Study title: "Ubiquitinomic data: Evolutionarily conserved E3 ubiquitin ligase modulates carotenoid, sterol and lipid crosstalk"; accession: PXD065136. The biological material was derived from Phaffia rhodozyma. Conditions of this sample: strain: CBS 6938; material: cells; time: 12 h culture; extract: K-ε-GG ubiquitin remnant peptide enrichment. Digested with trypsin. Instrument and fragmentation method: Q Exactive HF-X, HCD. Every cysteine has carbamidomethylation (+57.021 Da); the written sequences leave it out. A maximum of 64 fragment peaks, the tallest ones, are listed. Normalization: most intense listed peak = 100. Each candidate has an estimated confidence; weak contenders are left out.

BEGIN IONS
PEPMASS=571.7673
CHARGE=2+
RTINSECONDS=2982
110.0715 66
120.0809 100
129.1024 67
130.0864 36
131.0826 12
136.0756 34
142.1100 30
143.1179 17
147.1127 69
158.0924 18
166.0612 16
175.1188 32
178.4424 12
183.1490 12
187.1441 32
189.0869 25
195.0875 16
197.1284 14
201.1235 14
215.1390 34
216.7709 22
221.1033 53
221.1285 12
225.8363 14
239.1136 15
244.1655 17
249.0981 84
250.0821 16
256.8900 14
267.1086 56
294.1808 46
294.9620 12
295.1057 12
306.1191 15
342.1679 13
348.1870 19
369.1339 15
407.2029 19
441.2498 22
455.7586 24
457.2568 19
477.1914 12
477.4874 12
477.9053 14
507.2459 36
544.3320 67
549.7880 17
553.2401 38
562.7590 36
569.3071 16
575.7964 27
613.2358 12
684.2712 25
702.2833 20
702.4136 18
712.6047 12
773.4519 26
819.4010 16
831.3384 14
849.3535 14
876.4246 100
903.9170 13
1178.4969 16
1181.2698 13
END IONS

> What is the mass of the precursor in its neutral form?
That works out to 1141.520 Da: (m/z − 1.00728) × 2.

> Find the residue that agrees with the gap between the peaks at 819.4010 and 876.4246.
The gap equals 57.0236 and corresponds to glycine (G), which has a residue mass of 57.0215.

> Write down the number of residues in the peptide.
Residues: 10.

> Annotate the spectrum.
147.11	y1
294.18	y2
441.25	y3
569.31	y5
819.40	y7
876.42	y8
507.25	y9++
267.11	b2
702.28	b7
849.35	b8
129.10	y1-H2O
130.09	y1-NH3
249.10	b2-H2O
306.12	b3-H2O
613.24	b6-H2O
684.27	b7-H2O
831.34	b8-H2O
239.11	a2
562.76	parent-H2O++
195.09	int HG
110.07	imm. H
120.08	imm. F
136.08	imm. Y

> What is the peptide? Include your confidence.
EHGSYGAFFK (prob. 99%)

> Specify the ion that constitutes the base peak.
The signal at m/z 876.4246 corresponds to y8, namely the last 8 residues (GSYGAFFK), charge 1+.

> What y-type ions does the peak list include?
y1, y2, y3, y5, y7, y8 and y9.

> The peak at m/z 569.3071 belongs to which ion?
Ion y5 is the peak at m/z 569.3071: the last 5 residues (GAFFK), charge 1+.